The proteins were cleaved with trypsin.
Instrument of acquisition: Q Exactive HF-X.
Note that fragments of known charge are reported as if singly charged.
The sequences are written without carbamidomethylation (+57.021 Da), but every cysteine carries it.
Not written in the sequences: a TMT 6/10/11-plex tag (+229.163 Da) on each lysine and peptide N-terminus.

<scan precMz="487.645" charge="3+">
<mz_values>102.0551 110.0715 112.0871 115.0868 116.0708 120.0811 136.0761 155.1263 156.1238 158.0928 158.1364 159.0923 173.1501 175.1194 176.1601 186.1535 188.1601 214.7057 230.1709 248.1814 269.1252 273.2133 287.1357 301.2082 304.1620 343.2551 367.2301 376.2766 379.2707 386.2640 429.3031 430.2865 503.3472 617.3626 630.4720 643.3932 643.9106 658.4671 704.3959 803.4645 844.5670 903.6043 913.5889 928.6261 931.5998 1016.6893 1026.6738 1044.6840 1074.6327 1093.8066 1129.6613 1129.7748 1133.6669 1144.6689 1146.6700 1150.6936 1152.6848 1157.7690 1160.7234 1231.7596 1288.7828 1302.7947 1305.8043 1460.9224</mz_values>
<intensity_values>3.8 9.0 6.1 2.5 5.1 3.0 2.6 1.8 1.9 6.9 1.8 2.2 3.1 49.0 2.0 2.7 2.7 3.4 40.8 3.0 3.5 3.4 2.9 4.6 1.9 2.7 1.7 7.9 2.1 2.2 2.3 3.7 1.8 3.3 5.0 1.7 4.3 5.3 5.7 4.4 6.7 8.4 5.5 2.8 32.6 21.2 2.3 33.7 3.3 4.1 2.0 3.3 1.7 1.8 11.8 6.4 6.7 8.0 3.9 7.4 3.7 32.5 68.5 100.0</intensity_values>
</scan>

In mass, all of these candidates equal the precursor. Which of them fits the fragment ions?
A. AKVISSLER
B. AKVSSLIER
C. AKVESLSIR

Best fit: B

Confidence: almost certain, 99%
Fragment matches:
102.0551	immonium E
112.0871	immonium R-NH3
158.0928	y1-NH3+
175.1194	y1+
230.1709	tag ion
273.2133	a1+
287.1357	y2-NH3+
301.2082	b1+
304.1620	y2+
379.2707	b3++
617.3626	y5+
630.4720	a2+
643.9106	b8++
658.4671	b2+
704.3959	y6+
803.4645	y7+
844.5670	b4+
903.6043	a5+
913.5889	b5-H2O+
931.5998	b5+
1016.6893	a6+
1026.6738	b6-H2O+
1044.6840	b6+
1129.7748	a7+
1157.7690	b7+
1160.7234	y8+
1460.9224	precursor+